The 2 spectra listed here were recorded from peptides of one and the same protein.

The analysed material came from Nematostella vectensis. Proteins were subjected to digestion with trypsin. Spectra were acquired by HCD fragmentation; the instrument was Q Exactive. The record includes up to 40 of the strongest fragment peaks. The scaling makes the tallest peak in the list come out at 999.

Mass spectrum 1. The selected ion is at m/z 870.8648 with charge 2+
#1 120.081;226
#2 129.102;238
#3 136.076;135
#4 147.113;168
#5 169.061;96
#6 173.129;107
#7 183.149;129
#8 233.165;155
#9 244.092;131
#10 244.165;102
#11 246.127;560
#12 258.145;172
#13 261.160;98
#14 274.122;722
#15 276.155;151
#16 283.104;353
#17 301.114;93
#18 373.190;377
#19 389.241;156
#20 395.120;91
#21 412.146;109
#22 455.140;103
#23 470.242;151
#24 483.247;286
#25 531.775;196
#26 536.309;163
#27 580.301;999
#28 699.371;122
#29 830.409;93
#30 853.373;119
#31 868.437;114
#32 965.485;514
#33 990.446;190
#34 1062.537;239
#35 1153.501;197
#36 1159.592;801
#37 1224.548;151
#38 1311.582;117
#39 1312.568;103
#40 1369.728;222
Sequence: EGNESAYC(cam)MYFIEK, probability 99%
Assigned peaks:
ion	m/z
y1	147.113
y2	276.155
y3	389.241
y4	536.309
y5	699.371
y6	830.409
y7	990.446
y8	1153.501
y9	1224.548
y10	1311.582
b3	301.114
y1-H2O	129.102
y2-H2O	258.145
b2-H2O	169.061
b3-H2O	283.104
b4-H2O	412.146
internal-YC(cam)M	455.140
immonium F	120.081
immonium Y	136.076

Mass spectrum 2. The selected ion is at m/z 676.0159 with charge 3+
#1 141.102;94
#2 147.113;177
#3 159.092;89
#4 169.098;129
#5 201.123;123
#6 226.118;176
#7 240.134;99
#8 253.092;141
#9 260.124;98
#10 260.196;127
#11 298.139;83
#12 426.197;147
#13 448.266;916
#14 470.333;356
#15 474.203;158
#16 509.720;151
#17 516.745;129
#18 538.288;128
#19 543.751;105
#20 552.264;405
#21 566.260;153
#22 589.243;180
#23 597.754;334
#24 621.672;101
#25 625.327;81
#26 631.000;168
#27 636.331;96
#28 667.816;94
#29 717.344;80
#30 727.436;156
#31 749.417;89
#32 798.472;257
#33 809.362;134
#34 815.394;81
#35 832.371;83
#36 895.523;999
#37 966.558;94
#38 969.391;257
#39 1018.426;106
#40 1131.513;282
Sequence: KESEDKDDLAPAEQPIIK, probability 99%
Assigned peaks:
ion	m/z
y1	147.113
y2	260.196
y4	470.333
y6	727.436
y7	798.472
y8	895.523
y8^2	448.266
y9	966.558
b5	589.243
b6	717.344
b7	832.371
b8^2	474.203
b10	1131.513
b10^2	566.260
b2-H2O	240.134
internal-AP-CO	141.102
internal-AP	169.098
internal-QP	226.118
internal-PAE	298.139
internal-PAEQ	426.197
internal-PAEQPI	636.331

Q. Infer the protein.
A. cAMP-dependent protein kinase regulatory subunit (NEMVEDRAFT_v1g234931, A7S513).

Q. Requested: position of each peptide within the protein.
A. KESEDKDDLAPAEQPIIK (61-78), EGNESAYCMYFIEK (277-290).

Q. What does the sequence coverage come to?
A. 32 of 373 residues; coverage 9%.